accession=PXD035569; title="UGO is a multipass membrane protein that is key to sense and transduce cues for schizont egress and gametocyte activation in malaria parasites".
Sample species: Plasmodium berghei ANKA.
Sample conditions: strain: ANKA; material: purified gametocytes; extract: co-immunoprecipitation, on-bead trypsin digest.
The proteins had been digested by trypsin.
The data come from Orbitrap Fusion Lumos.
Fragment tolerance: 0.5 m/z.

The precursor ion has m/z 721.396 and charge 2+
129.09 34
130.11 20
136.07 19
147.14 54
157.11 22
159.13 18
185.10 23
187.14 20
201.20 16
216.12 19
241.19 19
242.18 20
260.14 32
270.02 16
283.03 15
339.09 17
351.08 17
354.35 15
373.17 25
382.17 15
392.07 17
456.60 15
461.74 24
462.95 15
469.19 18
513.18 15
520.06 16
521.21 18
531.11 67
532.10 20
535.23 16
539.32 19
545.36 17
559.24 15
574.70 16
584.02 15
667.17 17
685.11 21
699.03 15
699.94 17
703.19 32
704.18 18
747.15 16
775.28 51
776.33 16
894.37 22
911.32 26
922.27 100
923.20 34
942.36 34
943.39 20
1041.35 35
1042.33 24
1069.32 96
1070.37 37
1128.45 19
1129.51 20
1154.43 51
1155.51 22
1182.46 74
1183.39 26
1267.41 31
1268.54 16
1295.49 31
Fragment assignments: 147.14 -> y1, 260.14 -> y2, 373.17 -> y3, 520.06 -> y4, 667.17 -> y5, 911.32 -> y7, 159.13 -> b1, 531.11 -> b4, 775.28 -> b6, 922.27 -> b7, 461.74 -> b7^2, 1069.32 -> b8, 1182.46 -> b9, 1295.49 -> b10, 129.09 -> y1-H2O, 242.18 -> y2-H2O, 513.18 -> b4-H2O, 894.37 -> y7-NH3 or a7, 532.10 -> b4 iso1, 776.33 -> b6 iso1, 923.20 -> b7 iso1, 1070.37 -> b8 iso1, 1183.39 -> b9 iso1
Suggested sequence: (cam)-TRTDPFFFLIK (70%); else TRTD(cam)PFFFLIK (10%)
These differ only in where the modification sits.